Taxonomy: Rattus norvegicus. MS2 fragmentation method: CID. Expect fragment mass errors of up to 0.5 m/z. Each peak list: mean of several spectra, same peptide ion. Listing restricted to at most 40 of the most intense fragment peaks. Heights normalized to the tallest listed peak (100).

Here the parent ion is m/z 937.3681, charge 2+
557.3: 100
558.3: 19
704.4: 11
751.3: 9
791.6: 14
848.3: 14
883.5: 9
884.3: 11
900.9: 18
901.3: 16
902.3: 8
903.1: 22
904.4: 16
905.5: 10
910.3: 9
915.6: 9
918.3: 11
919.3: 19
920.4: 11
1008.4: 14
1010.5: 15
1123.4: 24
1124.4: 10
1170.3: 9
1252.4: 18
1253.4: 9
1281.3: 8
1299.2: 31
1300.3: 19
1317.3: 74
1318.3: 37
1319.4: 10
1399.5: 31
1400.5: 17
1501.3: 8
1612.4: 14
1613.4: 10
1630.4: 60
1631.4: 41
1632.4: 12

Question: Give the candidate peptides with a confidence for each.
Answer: DDMIFEDC[+57.0215]GSM[+15.9949]PSEPK [0.99]

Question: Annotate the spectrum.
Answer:
ion	m/z
y5	557.3
y5 iso1	558.3
y6	704.4
b6	751.3
y8 or b7-18	848.3
y9	1008.4
y10	1123.4
y10 iso1	1124.4
b10	1170.3
y11	1252.4
y11 iso1	1253.4
b11	1317.3
b11 iso1	1318.3
y12	1399.5
y12 iso1	1400.5
b14	1630.4
b14 iso1	1631.4

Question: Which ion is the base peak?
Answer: m/z: 557.3 | Ion: y5 | Description: the last 5 residues (PSEPK), charge 1+